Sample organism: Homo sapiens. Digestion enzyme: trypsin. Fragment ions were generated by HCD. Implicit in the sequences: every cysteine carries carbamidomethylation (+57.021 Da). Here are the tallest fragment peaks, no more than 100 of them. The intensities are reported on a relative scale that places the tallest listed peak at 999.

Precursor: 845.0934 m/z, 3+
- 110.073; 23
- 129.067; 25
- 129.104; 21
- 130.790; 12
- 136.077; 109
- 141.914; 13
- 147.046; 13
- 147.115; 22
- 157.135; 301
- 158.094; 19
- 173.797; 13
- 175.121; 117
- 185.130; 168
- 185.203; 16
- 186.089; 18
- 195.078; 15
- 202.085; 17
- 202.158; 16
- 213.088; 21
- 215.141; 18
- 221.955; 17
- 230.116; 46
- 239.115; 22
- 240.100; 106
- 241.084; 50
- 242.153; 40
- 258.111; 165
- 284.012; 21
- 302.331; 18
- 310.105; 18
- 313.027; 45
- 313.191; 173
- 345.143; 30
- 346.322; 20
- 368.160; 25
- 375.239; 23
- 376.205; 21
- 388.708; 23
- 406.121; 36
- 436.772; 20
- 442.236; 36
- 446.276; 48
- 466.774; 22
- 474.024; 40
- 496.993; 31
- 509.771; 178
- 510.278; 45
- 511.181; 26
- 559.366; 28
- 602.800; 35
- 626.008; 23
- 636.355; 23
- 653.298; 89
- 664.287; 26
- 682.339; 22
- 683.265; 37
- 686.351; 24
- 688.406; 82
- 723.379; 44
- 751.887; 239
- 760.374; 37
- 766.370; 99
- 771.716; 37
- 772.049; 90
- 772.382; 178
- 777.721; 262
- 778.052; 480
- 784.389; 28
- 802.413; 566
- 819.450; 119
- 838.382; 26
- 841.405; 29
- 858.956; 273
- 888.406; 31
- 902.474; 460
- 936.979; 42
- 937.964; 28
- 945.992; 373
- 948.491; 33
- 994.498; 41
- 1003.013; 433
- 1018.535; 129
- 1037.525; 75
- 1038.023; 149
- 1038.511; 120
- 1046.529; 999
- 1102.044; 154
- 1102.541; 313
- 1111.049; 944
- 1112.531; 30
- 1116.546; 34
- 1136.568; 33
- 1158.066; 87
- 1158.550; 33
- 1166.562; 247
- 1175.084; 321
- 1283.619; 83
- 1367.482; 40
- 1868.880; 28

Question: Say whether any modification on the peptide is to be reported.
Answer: No.

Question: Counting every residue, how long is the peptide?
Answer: It has 23 residues.

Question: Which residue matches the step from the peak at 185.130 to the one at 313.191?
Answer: The distance between the peaks is 128.061, which fits the residue mass of glutamine (Q), 128.059.

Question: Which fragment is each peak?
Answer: {"y1+": 175.121, "y6++": 388.708, "y8+": 1018.535, "y8++": 509.771, "y10++": 602.800, "y12++": 723.379, "y13++": 751.887, "y14++": 802.413, "y15++": 858.956, "y16++": 902.474, "y17++": 945.992, "y18++": 1003.013, "y19++": 1046.529, "y20++": 1111.049, "y21++": 1175.084, "b2+": 185.130, "b3+": 313.191, "b4+": 442.236, "y1-NH3+": 158.094, "y9-NH3+": 1116.546, "y17-H2O++": 936.979, "y18-NH3++": 994.498, "y19-H2O++": 1037.525, "y19-NH3++": 1038.023, "y20-H2O++": 1102.044, "y20-NH3++": 1102.541, "y21-NH3++": 1166.562, "a2+": 157.135, "internal-GQ": 186.089, "internal-SN": 202.085, "internal-LT": 215.141, "internal-TQ": 230.116, "internal-QE-H2O": 240.100, "internal-LQ": 242.153, "internal-QE": 258.111, "internal-QES": 345.143}

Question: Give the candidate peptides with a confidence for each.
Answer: ALQESNSSLTGQLADLESERTQR (99%)

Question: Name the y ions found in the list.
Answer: y1, y6, y8, y10, y12, y13, y14, y15, y16, y17, y18, y19, y20 and y21.